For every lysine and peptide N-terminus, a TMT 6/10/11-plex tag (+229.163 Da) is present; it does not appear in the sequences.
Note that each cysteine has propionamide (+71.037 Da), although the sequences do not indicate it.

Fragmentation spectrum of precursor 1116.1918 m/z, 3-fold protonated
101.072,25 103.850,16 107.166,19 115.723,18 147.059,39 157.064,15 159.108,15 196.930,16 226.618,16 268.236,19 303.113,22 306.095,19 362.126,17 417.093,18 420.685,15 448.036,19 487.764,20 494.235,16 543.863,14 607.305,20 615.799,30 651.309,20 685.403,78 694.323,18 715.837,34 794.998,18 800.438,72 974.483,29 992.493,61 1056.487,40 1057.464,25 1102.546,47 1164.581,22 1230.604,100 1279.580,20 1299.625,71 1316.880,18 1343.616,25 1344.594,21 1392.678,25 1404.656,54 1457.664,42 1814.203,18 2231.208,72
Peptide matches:
* QVEVDCQQCMLEILDTAGTEQFTAM[Oxidation]R (90%)
Mods: oxidation on M25 | Chemical formula: C136[13C]4H229N36[15N]O49S4 | Monoisotopic mass: 3345.5552 Da | Bond coverage: 9 of 25 | Source protein: Ras-related protein Rap-1A (Rap1a, P62835) | Position in protein: 43-68
Fragment ions: y4 (494.235), y9 (1056.487), y12 (1343.616), b4 (685.403), b5 (800.438), b6 (974.483), b7 (1102.546), b8 (1230.604), b9 (1404.656), y13-CH4SO (1392.678), Imm-Q (101.072)

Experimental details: The biological source of the sample is Mus musculus. Sample details: material: brain myelin; mixed conditions: wild type and FA2H knockout at 6, 13 and 17 months. For digestion, trypsin was used. Acquisition was done on LTQ Orbitrap Velos. The peak lists were processed by MaxQuant, which moves fragments of known charge to their 1+ m/z.